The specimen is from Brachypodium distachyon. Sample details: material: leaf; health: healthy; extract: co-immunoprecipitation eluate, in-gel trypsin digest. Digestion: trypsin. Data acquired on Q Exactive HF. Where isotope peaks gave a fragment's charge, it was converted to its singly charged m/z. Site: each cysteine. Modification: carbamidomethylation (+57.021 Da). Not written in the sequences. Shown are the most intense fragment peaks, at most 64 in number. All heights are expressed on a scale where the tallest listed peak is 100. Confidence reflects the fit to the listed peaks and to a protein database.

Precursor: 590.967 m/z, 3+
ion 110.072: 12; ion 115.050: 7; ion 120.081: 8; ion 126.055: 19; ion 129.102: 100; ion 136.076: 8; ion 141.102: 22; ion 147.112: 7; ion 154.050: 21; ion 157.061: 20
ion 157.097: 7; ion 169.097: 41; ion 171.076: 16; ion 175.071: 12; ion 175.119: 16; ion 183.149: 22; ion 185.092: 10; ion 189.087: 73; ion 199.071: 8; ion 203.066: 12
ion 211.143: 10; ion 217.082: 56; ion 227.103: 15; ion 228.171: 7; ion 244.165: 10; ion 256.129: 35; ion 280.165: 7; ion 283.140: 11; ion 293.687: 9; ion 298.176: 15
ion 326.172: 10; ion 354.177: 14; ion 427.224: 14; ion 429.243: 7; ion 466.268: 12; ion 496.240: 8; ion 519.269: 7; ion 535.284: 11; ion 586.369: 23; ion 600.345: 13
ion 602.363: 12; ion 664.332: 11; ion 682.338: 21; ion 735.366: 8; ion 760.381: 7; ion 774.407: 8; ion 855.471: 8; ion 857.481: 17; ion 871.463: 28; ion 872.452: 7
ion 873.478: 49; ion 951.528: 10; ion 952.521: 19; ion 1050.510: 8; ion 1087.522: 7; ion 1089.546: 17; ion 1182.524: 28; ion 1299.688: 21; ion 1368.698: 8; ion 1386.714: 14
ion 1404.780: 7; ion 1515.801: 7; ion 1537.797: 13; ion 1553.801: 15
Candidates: {"SEPASPISEP(ox)SSPSKVR": 0.35}
Observed mass: 1769.879 Da
Peak assignments: 175.119 y1, 586.369 y5, 293.687 y5(2+), 873.478 y8, 1089.546 y10, 1299.688 y12, 1386.714 y13, 217.082 b2, 682.338 b7, 855.471 y8-H2O, 1537.797 y15-NH3, 199.071 b2-H2O, 664.332 b7-H2O, 189.087 a2, 256.129 internal PAS, 280.165 internal SPI-H2O, 298.176 internal SPI, 466.268 internal PASPI